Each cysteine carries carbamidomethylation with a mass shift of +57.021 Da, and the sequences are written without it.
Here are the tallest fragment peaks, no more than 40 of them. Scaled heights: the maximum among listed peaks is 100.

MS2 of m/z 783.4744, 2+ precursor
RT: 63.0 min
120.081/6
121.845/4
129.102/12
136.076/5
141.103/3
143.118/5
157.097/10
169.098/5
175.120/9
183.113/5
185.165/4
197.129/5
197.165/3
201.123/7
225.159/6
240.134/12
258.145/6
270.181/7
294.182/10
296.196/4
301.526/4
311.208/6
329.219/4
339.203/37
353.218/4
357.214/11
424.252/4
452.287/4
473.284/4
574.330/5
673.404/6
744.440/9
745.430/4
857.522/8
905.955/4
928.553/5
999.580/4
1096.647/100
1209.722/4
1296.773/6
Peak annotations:
  175.12 y1 +R
  473.28 y4 +AVQ
  574.33 y5 +T
  673.40 y6 +V
  744.44 y7 +A
  857.52 y8 +L
  928.55 y9 +A
  999.58 y10 +A
  1096.65 y11 +P
  1209.72 y12 +L
  1296.77 y13 +S
  157.10 b2 +GV
  270.18 b3 +I
  357.21 b4 +S
  339.20 b4-H2O
  452.29 b5-H2O
  129.10 a2
  329.22 a4
  141.10 PA-CO internal
  169.10 PA internal
  183.11 IS-H2O internal
  201.12 IS internal
  240.13 PAA internal
  353.22 LPAA internal
  424.25 PAALA internal
Call: GVISLPAALAVTAVQR
Estimated probability: 0.99
Competing matches: none
PTMs: none
Cleavages seen: 12 of 15
Neutral mass: 1564.934 Da

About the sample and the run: The sample originates from Streptomyces peucetius subsp. caesius. Proteolysis was carried out with trypsin. Fragmentation by HCD; spectra measured on Q Exactive HF.